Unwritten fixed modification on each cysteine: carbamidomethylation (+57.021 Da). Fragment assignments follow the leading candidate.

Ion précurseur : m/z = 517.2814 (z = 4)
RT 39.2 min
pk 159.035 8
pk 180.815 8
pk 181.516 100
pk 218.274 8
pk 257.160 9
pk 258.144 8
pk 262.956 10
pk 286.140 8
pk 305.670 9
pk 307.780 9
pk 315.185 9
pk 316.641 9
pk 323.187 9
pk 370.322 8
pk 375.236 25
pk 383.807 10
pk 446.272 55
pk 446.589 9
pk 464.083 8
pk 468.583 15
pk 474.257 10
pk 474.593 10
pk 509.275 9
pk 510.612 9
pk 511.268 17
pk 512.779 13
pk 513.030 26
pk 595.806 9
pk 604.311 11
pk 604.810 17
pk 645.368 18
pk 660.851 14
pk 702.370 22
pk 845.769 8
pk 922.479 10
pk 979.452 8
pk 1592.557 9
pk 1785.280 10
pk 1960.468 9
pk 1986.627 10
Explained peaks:
375.236 y(3) +TVR
446.272 y(4) +A
645.368 y(6) +QA
323.187 y(6)^2+
286.140 b(3) +DGL
604.311 b(11)^2+
660.851 b(12)^2+ +L
257.160 y(2)-NH3
702.370 b(13)-H2O^2+
258.144 a(3)
512.779 precursor-H2O^4+
513.030 precursor-NH3^4+
604.810 b(11)^2+ M+1
Peptide call: DGLKKPNFYGSLTQAATVR
Probability correct: 90%
Other possibilities: none found
PTMs: none
Formula: C92H148N26O28
Bonds covered: 6 of 18
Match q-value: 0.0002
Order taken from the database: D1-L3, K4-S11, Q14-A15, T17-R19

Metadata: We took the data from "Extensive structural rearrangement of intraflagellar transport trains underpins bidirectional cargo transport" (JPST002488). Organism of origin: Chlamydomonas reinhardtii. Proteolysis was carried out with trypsin. Mass spectrometer: Orbitrap Eclipse.